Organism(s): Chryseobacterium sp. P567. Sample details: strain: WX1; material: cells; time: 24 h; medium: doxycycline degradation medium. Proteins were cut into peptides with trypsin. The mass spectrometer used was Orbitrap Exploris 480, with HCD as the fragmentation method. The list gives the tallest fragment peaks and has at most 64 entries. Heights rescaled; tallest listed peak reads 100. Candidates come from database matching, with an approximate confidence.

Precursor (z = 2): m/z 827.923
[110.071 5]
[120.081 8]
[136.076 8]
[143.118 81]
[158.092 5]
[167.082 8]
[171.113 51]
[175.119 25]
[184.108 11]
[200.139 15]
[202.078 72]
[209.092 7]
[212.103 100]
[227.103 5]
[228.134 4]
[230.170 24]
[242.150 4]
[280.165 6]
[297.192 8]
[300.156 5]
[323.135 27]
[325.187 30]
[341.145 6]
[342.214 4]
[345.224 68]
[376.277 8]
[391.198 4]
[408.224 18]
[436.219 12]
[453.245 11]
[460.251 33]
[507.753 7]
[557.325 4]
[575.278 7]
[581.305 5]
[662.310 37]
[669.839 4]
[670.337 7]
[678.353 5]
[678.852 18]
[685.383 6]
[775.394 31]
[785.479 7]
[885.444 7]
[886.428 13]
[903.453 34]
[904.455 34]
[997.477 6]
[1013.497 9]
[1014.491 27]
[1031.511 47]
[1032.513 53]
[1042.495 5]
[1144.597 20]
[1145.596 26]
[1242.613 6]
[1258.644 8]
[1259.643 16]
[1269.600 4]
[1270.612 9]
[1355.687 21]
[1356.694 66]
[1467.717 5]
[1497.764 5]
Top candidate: AVEPNIQQLSDDGLR
Certainty: 99%
Chemical formula: C69H115N21O26; Calculated monoisotopic mass: 1653.8322 Da; Matched intensity: 72%; Cleavages seen: 12 of 14; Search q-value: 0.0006; Source protein: Protein translocase subunit SecA (secA, A0A1Z3W5Y9); Neutral mass: 1653.831 Da; Residues whose order the peaks leave open: A1-V2, G13-L14
What each peak is: 175.12 y1, 345.22 y3, 460.25 y4, 575.28 y5, 662.31 y6, 775.39 y7, 903.45 y8, 1031.51 y9, 1144.60 y10, 1258.64 y11, 1355.69 y12, 678.35 y12++, 171.11 b2, 300.16 b3, 158.09 y1-NH3, 885.44 y8-H2O, 886.43 y8-NH3, 1013.50 y9-H2O, 1014.49 y9-NH3, 669.84 y12-NH3++, 1467.72 y13-NH3, 143.12 a2, 184.11 int(PN-CO), 200.14 int(NI-CO), 209.09 int(EP-H2O), 212.10 int(PN), 227.10 int(EP), 228.13 int(NI), 242.15 int(IQ), 323.14 int(EPN-H2O), 325.19 int(PNI), 341.15 int(EPN), 453.25 int(PNIQ), 581.31 int(PNIQQ), 670.34 y12-NH3++ iso1, 904.46 y8 iso1, 1032.51 y9 iso1, 1145.60 y10 iso1